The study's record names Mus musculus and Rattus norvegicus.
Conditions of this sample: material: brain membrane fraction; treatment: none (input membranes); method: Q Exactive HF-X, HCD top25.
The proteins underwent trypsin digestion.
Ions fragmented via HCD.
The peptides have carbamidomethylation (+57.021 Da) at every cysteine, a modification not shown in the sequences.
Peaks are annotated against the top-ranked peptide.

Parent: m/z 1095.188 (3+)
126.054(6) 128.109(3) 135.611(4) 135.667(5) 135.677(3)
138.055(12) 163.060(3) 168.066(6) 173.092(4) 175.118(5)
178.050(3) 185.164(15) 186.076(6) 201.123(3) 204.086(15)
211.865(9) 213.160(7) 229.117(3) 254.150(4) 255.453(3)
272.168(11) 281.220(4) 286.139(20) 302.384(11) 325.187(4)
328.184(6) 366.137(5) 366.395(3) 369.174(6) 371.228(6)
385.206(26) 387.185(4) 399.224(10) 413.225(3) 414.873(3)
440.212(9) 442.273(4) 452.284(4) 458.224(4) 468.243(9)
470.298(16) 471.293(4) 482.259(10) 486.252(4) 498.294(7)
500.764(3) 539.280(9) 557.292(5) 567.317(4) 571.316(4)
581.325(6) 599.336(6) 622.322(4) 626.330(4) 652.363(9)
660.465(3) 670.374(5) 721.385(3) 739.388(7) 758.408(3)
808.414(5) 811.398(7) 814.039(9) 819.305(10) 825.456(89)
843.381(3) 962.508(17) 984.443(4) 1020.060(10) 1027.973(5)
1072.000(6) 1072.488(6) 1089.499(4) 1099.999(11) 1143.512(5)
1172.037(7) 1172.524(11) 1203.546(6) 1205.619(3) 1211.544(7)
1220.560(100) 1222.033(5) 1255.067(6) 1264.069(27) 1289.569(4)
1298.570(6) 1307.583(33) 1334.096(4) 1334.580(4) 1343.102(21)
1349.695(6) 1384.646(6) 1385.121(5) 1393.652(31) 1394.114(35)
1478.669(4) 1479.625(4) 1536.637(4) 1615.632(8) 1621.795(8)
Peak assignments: 175.118 -> y1 +R, 272.168 -> y2 +P, 442.273 -> y4 +GL, 825.456 -> y9, 413.225 -> y9++, 962.508 -> y10 +H, 1205.619 -> y13 +GSV, 1349.695 -> y15 +GS, 739.388 -> y17++ +GA, 1621.795 -> y19 +SG, 811.398 -> y19++, 984.443 -> y23++, 1027.973 -> y24++ +S, 1099.999 -> y26++ +GS, 1143.512 -> y27++ +S, 1172.037 -> y28++ +G, 1220.560 -> y29++ +P, 1264.069 -> y30++ +S, 1307.583 -> y31++ +S, 1343.102 -> y32++ +A, 1393.652 -> y33++ +T, 1478.669 -> y35++ +GL, 213.160 -> b2 +VL, 328.184 -> b3 +D, 385.206 -> b4 +G, 498.294 -> b5 +L, 599.336 -> b6 +T, 670.374 -> b7 +A, 808.414 -> y9-NH3, 1255.067 -> y30-H2O++, 1334.096 -> y32-H2O++, 1334.580 -> y32-NH3++, 1384.646 -> y33-H2O++, 1385.121 -> y33-NH3++, 581.325 -> b6-H2O, 652.363 -> b7-H2O, 185.164 -> a2, 470.298 -> a5, 1089.499 -> precursor-NH3+++, 173.092 -> int(TA), 201.123 -> int(LD-CO), 229.117 -> int(LD), 286.139 -> int(LDG), 387.185 -> int(DGLT), 399.224 -> int(LDGL), 471.293 -> a5 13C, 1172.524 -> y28++ 13C
Ranking:
- VLDGLTASSPGSGSSSGSN[Deamidated]SGGAGSGSVHPGGTAGLPR | good, 95%
Modified residues: deamidation on N19
Molecular formula: C132H215N43O55
Calculated monoisotopic mass: 3282.5349 Da
Backbone bonds with an ion: 22 of 37
Protein: Syntaxin-binding protein 5-like (Stxbp5l, Q5DQR4)
Location: 9-46
Residues whose order the peaks leave open: V1-L2, G13-S14, S16-N19, S20-G21, G22-A23, G24-S25, G26-V28, P30-A34, G35-L36